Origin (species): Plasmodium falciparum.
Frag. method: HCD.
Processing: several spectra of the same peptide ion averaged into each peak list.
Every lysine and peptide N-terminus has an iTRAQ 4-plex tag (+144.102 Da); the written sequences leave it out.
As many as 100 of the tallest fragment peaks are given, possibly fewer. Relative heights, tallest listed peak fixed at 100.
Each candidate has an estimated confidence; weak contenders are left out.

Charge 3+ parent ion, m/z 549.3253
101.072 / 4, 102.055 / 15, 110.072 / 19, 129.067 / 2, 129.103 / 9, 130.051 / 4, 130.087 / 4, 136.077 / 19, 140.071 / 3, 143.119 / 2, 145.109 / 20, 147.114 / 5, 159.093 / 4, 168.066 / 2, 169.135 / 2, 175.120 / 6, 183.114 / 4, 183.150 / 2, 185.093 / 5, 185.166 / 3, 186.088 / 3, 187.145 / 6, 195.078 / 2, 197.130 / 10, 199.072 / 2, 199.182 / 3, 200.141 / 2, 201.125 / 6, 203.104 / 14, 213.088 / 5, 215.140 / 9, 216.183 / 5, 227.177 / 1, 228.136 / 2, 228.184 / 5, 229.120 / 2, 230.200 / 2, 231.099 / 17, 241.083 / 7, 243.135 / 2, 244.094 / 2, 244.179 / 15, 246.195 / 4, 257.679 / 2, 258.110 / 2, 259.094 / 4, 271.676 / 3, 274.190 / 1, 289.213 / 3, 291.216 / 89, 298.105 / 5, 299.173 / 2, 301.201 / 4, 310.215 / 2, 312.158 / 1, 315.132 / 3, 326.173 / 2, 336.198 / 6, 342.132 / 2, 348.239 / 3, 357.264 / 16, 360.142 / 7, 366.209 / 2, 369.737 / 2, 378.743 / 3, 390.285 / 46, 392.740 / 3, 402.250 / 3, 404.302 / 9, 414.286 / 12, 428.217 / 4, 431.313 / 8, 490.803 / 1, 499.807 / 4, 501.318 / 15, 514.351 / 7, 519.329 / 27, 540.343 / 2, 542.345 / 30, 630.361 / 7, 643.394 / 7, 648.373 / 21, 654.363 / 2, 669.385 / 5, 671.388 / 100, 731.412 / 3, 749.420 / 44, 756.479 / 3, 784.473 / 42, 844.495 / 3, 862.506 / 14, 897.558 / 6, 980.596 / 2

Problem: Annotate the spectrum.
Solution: y1 +K (291.22); y2 +V (390.29); y3 +E (519.33); y4 +E (648.37); y5 +T (749.42); y6 +I (862.51); b1 +V (244.18); b2 +I (357.26); b3 +G (414.29); b4 +Q (542.35); b5 +E (671.39); b6 +I (784.47); b7 +I (897.56); y1-NH3 (274.19); y3-H2O (501.32); y4-H2O (630.36); y5-H2O (731.41); y5-H2O++ (366.21); y6-H2O (844.50); b5-NH3 (654.36); b8-H2O (980.60); a1 (216.18); a4 (514.35); a5 (643.39); a6 (756.48); internal GQ (186.09); internal IT-CO (187.15); internal IT-H2O (197.13); internal II-CO (199.18); internal EV-CO (201.13); internal TE-CO (203.10); internal TE-H2O (213.09); internal IT (215.14); internal II (227.18); internal EV (229.12); internal TE (231.10); internal EE-H2O (241.08); internal EI (243.14); internal QE (258.11); internal EE (259.09); internal IGQ (299.17); internal GQE (315.13); internal TEE-H2O (342.13); internal TEE (360.14); internal IGQE (428.22); immonium Q (101.07); immonium E (102.06); intact tag (145.11)

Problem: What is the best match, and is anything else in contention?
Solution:
1. VIGQEIITEEVK [0.99]

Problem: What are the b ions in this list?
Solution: b1, b2, b3, b4, b5, b6 and b7.

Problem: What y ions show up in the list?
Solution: y1, y2, y3, y4, y5 and y6.

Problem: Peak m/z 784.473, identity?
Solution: The ion b6 accounts for m/z 784.473: the first 6 residues (VIGQEI), charge 1+.